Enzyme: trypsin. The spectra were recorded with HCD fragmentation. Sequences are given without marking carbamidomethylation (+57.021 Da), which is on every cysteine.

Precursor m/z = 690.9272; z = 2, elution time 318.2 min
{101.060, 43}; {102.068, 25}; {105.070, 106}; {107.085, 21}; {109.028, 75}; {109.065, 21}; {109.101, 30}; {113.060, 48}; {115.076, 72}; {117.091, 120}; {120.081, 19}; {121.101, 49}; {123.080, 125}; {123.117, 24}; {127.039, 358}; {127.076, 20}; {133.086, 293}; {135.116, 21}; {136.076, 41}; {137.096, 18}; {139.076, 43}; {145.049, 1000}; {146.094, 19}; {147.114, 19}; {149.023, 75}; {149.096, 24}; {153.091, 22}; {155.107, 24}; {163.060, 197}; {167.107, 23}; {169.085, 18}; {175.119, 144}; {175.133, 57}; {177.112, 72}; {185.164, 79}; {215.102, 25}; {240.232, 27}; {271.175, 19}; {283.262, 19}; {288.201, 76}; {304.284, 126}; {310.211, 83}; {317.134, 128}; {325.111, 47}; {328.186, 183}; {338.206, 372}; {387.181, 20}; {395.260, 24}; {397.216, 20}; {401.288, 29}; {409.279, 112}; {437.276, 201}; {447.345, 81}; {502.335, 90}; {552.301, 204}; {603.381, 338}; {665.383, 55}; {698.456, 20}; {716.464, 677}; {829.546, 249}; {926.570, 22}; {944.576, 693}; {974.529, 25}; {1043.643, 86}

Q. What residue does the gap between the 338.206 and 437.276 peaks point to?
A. Subtraction gives 99.070, which matches the residue mass of valine (V) (99.068).

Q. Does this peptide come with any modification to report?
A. Yes, modified as follows: cyclisation to pyroglutamate on the N-terminus.

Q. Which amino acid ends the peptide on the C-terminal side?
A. Arginine [R].

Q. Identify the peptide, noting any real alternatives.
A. (-17.03)-QLLVDILTTIIR (99%)

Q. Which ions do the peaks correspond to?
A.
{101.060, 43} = n/a; {102.068, 25} = n/a; {105.070, 106} = n/a; {107.085, 21} = n/a; {109.028, 75} = n/a; {109.065, 21} = n/a; {109.101, 30} = n/a; {113.060, 48} = n/a; {115.076, 72} = n/a; {117.091, 120} = n/a; {120.081, 19} = n/a; {121.101, 49} = n/a; {123.080, 125} = n/a; {123.117, 24} = n/a; {127.039, 358} = n/a; {127.076, 20} = n/a; {133.086, 293} = n/a; {135.116, 21} = n/a; {136.076, 41} = n/a; {137.096, 18} = n/a; {139.076, 43} = n/a; {145.049, 1000} = n/a; {146.094, 19} = n/a; {147.114, 19} = n/a; {149.023, 75} = n/a; {149.096, 24} = n/a; {153.091, 22} = n/a; {155.107, 24} = n/a; {163.060, 197} = n/a; {167.107, 23} = n/a; {169.085, 18} = n/a; {175.119, 144} = y1+; {175.133, 57} = n/a; {177.112, 72} = n/a; {185.164, 79} = n/a; {215.102, 25} = VD internal; {240.232, 27} = n/a; {271.175, 19} = y2-NH3+; {283.262, 19} = n/a; {288.201, 76} = y2+; {304.284, 126} = n/a; {310.211, 83} = a3+; {317.134, 128} = n/a; {325.111, 47} = n/a; {328.186, 183} = LVD internal; {338.206, 372} = b3+; {387.181, 20} = n/a; {395.260, 24} = n/a; {397.216, 20} = n/a; {401.288, 29} = y3+; {409.279, 112} = a4+; {437.276, 201} = b4+; {447.345, 81} = n/a; {502.335, 90} = y4+; {552.301, 204} = b5+; {603.381, 338} = y5+; {665.383, 55} = b6+; {698.456, 20} = y6-H2O+; {716.464, 677} = y6+; {829.546, 249} = y7+; {926.570, 22} = y8-H2O+; {944.576, 693} = y8+; {974.529, 25} = n/a; {1043.643, 86} = y9+

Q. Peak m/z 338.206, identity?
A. m/z 338.206 is labelled b3+, which refers to the first 3 residues (QLL), charge 1+.

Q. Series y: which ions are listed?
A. y1, y2, y3, y4, y5, y6, y7, y8 and y9.

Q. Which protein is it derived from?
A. Cilia- and flagella-associated protein 65 (CFAP65, Q6ZU64), residues 1673 to 1684.

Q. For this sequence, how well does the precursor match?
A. By calculation the m/z is 690.9267, which means an error of +0.8 ppm.